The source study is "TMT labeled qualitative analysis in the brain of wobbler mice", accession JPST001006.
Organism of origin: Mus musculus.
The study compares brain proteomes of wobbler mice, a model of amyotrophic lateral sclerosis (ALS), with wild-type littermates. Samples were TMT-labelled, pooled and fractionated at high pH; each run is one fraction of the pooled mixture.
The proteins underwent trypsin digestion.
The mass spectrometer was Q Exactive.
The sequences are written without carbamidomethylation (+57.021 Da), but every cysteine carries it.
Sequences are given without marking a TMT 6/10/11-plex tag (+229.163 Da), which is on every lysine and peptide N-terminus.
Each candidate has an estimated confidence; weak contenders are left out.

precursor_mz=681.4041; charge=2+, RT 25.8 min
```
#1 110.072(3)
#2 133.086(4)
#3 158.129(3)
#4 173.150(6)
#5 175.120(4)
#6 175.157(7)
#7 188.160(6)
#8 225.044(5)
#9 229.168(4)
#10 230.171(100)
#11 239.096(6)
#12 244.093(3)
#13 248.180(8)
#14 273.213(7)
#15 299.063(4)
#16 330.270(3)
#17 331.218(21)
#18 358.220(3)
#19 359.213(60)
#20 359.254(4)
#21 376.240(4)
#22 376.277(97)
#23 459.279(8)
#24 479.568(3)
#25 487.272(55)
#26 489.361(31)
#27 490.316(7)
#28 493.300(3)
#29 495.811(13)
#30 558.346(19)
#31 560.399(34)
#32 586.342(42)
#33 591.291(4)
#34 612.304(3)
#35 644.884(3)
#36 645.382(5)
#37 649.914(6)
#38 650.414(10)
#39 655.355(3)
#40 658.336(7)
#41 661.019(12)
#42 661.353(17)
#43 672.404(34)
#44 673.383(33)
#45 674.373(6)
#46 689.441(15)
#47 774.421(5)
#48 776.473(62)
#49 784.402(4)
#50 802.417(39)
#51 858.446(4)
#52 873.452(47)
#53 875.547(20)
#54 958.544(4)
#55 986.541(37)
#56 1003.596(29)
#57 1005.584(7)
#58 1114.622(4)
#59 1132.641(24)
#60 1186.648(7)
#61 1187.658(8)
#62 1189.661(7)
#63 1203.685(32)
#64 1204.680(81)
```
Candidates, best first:
1) EQVSEAIK | high
PTMs: only the fixed ones
Elemental formula: C54[13C]8H106N12[15N]2O19
Error: -2.3 ppm
Share of listed intensity explained: 67%
Cleavages seen: 7 of 7
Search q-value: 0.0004
From protein: Microtubule-actin cross-linking factor 1, isoforms 1/2/3/4 (Macf1, Q9QXZ0)
Peak assignments:
* 230.171 = cleaved tag
* 331.218 = a(1)
* 359.213 = b(1)
* 359.254 = y(1)-NH3
* 376.277 = y(1)
* 459.279 = a(2)
* 487.272 = b(2)
* 489.361 = y(2)
* 493.300 = y(7)-H2O++
* 558.346 = a(3)
* 560.399 = y(3)
* 586.342 = b(3)
* 672.404 = parent-H2O++
* 689.441 = y(4)
* 774.421 = a(5)
* 776.473 = y(5)
* 784.402 = b(5)-H2O
* 802.417 = b(5)
* 873.452 = b(6)
* 875.547 = y(6)
* 958.544 = a(7)
* 986.541 = b(7)
* 1003.596 = y(7)